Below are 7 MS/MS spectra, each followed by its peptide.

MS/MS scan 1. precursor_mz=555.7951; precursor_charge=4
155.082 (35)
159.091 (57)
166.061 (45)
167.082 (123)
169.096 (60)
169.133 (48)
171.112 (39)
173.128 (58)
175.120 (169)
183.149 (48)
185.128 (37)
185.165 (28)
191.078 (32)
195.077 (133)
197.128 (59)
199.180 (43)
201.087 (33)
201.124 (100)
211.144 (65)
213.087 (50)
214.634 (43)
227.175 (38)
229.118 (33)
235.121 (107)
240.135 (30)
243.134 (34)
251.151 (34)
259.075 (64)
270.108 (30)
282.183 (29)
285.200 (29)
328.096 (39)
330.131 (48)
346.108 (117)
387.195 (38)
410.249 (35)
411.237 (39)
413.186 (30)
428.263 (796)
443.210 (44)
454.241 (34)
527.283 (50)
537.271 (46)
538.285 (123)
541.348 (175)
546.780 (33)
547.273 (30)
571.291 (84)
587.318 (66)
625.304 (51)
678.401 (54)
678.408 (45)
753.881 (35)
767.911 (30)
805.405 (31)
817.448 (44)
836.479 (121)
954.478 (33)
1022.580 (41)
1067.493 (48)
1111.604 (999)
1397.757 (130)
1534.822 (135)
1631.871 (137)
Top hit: QM(+15.99)SLLPHFDLSVGTHLPVGR
How sure: probable
Peak assignments:
169.133  int(PV-CO)
173.128  int(SL-CO)
175.120  y1
183.149  int(LP-CO)
197.128  int(PV)
199.180  int(LL-CO)
201.124  int(SL)
211.144  int(LP)
214.634  y4(2+)
227.175  int(LL)
229.118  int(DL)
235.121  int(PH)
251.151  int(HL)
259.075  b2-NH3
346.108  b3-NH3
410.249  y4-H2O
411.237  y4-NH3
428.263  y4
541.348  y5
571.291  b5-H2O
678.408  y6
767.911  y14(2+)
805.405  b7-H2O
836.479  y8
1022.580  y10
1067.493  b9-H2O
1397.757  y13
1534.822  y14
1631.871  y15

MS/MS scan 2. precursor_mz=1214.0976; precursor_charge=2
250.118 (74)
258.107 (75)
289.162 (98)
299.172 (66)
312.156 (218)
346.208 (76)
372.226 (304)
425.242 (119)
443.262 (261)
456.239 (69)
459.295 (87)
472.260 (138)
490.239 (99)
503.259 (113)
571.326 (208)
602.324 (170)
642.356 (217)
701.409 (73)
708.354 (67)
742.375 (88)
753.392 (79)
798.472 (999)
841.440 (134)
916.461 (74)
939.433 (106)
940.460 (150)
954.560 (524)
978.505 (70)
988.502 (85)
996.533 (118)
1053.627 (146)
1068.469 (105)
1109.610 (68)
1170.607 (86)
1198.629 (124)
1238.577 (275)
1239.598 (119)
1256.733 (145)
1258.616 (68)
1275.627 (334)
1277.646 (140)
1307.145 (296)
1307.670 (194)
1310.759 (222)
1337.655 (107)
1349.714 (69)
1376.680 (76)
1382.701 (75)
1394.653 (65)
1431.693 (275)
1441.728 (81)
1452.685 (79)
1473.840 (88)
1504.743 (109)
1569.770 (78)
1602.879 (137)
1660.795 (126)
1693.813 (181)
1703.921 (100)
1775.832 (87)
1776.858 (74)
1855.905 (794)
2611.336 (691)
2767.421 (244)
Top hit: VVMAAVYGGELVGIEGTYDDVNR
How sure: probable
Peak assignments:
289.162  y2
472.260  b5
503.259  y4
571.326  b6
939.433  y8
1068.469  y9
1238.577  y11
1337.655  y12
1693.813  y16

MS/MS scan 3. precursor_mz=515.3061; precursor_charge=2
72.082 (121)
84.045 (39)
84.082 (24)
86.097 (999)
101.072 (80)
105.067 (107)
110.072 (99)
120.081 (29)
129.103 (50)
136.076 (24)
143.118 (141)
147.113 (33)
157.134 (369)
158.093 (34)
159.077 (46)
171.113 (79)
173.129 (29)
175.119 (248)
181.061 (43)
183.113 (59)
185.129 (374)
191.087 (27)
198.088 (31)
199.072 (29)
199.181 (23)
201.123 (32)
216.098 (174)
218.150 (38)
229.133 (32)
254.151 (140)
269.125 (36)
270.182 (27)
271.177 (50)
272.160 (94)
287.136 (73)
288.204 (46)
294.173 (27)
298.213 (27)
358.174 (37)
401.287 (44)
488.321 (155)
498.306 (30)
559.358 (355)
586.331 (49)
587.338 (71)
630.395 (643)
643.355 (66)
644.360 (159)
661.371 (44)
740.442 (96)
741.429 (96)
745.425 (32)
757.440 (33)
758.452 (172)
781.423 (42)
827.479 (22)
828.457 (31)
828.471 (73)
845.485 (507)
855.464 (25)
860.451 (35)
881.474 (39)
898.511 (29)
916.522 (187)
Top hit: LASQAASLLR
How sure: secure
Peak assignments:
84.045  imm(Q-NH3)
86.097  imm(L/I)
101.072  imm(Q)
157.134  a2
158.093  y1-NH3
159.077  int(AS)
173.129  int(SL-CO)
175.119  y1
183.113  int(SL-H2O)
185.129  b2
198.088  int(SQ-H2O)
201.123  int(SL)
216.098  int(SQ)
254.151  b3-H2O
269.125  int(ASQ-H2O)
271.177  y2-NH3
272.160  b3
287.136  int(ASQ)
288.204  y2
358.174  int(ASQA)
401.287  y3
488.321  y4
559.358  y5
630.395  y6
740.442  y7-H2O
741.429  y7-NH3
758.452  y7
827.479  y8-H2O
828.457  y8-NH3
845.485  y8
898.511  y9-H2O
916.522  y9

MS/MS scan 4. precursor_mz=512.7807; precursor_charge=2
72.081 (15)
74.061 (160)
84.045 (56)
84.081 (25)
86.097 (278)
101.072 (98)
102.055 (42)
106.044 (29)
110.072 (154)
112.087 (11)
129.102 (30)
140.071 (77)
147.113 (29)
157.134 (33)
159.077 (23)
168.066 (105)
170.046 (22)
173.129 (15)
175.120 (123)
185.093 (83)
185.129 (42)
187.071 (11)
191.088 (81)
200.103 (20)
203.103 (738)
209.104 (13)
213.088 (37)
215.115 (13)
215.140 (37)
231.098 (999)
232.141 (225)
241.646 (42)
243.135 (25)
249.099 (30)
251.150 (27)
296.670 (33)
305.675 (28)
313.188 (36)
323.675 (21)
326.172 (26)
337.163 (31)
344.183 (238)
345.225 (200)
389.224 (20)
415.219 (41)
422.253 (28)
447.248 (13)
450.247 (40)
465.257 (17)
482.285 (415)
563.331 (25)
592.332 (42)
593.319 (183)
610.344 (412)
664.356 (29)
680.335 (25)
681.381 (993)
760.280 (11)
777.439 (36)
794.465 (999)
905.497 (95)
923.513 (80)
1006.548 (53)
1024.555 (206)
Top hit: TELAQHLGR
How sure: secure
Peak assignments:
74.061  a1
84.045  imm(E-H2O)
86.097  imm(L/I)
101.072  imm(Q)
102.055  imm(E)
110.072  imm(H)
112.087  imm(R-NH3)
157.134  int(LA-CO)
175.120  y1
185.129  int(LA)
200.103  int(AQ)
203.103  a2
213.088  b2-H2O
215.115  y2-NH3
215.140  int(EL-CO)
231.098  b2
232.141  y2
241.646  y4(2+)
243.135  int(EL)
251.150  int(HL)
305.675  y5(2+)
313.188  int(LAQ)
326.172  b3-H2O
337.163  int(AQH)
344.183  b3
345.225  y3
389.224  y7-NH3(2+)
415.219  b4
450.247  int(LAQH)
465.257  y4-NH3
482.285  y4
593.319  y5-NH3
610.344  y5
664.356  y6-NH3
680.335  b6
681.381  y6
777.439  y7-NH3
794.465  y7
905.497  y8-H2O
923.513  y8
1024.555  p

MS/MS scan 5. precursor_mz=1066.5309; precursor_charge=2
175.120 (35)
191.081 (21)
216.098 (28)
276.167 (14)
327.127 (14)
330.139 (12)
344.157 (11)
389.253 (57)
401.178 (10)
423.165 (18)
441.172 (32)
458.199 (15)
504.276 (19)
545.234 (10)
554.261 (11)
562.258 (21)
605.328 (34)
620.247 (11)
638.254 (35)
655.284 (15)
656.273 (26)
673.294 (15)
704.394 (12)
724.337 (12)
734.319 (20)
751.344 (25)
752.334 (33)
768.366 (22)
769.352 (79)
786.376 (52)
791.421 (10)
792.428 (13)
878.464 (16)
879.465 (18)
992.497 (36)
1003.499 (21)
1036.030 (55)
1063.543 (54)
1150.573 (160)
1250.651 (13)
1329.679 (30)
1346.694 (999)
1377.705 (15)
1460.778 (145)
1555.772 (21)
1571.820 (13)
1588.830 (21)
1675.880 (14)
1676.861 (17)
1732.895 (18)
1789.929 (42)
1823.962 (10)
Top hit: TNQGGSQLPVSANSSVTDLTR
How sure: secure
Peak assignments:
175.120  y1
216.098  b2
276.167  y2
327.127  b3-NH3
344.157  b3
389.253  y3
401.178  b4
441.172  b5-NH3
458.199  b5
504.276  y4
545.234  b6
605.328  y5
655.284  b7-H2O
656.273  b7-NH3
673.294  b7
704.394  y6
768.366  b8-H2O
769.352  b8-NH3
786.376  b8
791.421  y7
878.464  y8
992.497  y9
1063.543  y10
1150.573  y11
1329.679  y13-NH3
1346.694  y13

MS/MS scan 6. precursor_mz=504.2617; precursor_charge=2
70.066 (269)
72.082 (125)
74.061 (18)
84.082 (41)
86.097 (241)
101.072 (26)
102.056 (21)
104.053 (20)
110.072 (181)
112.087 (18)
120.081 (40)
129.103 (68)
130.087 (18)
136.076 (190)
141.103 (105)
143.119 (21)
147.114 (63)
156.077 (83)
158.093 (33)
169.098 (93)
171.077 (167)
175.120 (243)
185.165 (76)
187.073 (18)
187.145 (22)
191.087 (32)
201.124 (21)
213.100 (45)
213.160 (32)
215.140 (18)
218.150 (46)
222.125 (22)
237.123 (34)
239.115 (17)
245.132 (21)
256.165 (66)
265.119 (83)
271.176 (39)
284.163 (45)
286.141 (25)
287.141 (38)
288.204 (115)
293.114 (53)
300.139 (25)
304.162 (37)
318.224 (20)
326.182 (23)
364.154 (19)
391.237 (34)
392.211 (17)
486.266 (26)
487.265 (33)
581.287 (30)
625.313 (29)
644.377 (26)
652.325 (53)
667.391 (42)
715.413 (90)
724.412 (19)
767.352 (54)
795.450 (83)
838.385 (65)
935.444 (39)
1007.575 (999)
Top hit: YEAAVADLR
How sure: probable
Peak assignments:
72.082  imm(V)
86.097  imm(L/I)
102.056  imm(E)
112.087  imm(R-NH3)
136.076  imm(Y)
158.093  y1-NH3
175.120  y1
265.119  a2
271.176  y2-NH3
286.141  int(VAD)
288.204  y2
293.114  b2
364.154  b3
644.377  y6
715.413  y7

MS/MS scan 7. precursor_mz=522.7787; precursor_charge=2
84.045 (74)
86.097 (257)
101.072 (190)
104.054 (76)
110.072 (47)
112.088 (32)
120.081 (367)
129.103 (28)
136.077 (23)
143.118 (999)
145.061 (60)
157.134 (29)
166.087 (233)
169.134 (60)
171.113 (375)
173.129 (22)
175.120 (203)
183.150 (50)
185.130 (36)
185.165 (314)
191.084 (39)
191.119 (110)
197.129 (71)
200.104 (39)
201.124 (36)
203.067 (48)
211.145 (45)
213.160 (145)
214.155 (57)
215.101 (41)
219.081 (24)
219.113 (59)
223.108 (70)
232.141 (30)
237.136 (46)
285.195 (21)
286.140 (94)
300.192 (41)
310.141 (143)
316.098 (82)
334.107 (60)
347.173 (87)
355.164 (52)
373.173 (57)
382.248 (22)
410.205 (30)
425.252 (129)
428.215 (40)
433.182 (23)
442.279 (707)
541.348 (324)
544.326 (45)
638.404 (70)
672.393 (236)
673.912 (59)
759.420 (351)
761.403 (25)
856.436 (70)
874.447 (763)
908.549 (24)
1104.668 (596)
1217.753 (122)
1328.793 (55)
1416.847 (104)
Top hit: AVDSMVPIGR
How sure: secure
Peak assignments:
86.097  imm(L/I)
104.054  imm(M)
112.088  imm(R-NH3)
143.118  a2
169.134  int(VP-CO)
171.113  b2
175.120  y1
183.150  int(PI-CO)
191.084  int(SM-CO)
197.129  int(VP)
203.067  int(DS)
211.145  int(PI)
215.101  int(VD)
219.081  int(SM)
232.141  y2
286.140  b3
316.098  int(DSM-H2O)
334.107  int(DSM)
355.164  b4-H2O
373.173  b4
425.252  y4-NH3
442.279  y4
541.348  y5
672.393  y6
759.420  y7
856.436  y8-H2O
874.447  y8

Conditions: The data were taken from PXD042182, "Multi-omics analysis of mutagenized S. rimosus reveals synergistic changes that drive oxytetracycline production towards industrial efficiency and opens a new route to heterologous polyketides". The origin of the sample is Streptomyces rimosus subsp. rimosus. Proteolytic enzyme: trypsin. Instrument = Q Exactive HF. The peak lists were processed by MaxQuant, which moves fragments of known charge to their 1+ m/z.